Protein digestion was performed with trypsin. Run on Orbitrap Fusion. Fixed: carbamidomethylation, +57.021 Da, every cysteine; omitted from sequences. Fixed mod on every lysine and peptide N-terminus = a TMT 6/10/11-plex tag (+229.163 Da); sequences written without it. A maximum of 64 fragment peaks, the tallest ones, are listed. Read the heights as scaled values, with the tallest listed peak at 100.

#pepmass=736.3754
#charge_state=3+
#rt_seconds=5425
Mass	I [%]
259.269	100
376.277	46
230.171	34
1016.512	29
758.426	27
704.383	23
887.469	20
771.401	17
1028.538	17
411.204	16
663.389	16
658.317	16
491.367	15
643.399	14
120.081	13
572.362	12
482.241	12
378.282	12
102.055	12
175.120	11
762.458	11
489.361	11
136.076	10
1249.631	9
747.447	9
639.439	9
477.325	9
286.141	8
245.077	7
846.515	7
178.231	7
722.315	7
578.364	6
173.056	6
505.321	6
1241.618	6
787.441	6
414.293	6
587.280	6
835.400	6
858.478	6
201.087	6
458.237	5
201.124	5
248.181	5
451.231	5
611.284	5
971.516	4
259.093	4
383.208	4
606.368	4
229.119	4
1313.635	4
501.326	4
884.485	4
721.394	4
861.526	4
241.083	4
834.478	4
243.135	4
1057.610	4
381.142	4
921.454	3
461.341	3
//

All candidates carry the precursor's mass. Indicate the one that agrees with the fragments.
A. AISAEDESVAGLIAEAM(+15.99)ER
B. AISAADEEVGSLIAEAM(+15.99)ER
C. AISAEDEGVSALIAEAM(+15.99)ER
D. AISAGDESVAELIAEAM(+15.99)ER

The peptide is AISAADEEVGSLIAEAM(+15.99)ER (B). The number of matched b and y ions is 6 for A, 10 for B, 6 for C and 6 for D.

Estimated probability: 99%
Peak annotations: 102.06 is immonium E; 175.12 is y1+; 230.17 is cleaved tag; 414.29 is b2+; 458.24 is y4-CH4SO+; 501.33 is b3+; 572.36 is b4+; 587.28 is y5-CH4SO+; 643.40 is b5+; 658.32 is y6-CH4SO+; 722.32 is y6+; 758.43 is b6+; 771.40 is y7-CH4SO+; 835.40 is y7+; 884.49 is y8-CH4SO+; 887.47 is b7+; 971.52 is y9-CH4SO+; 1016.51 is b8+; 1028.54 is y10-CH4SO+; 1241.62 is b11-H2O+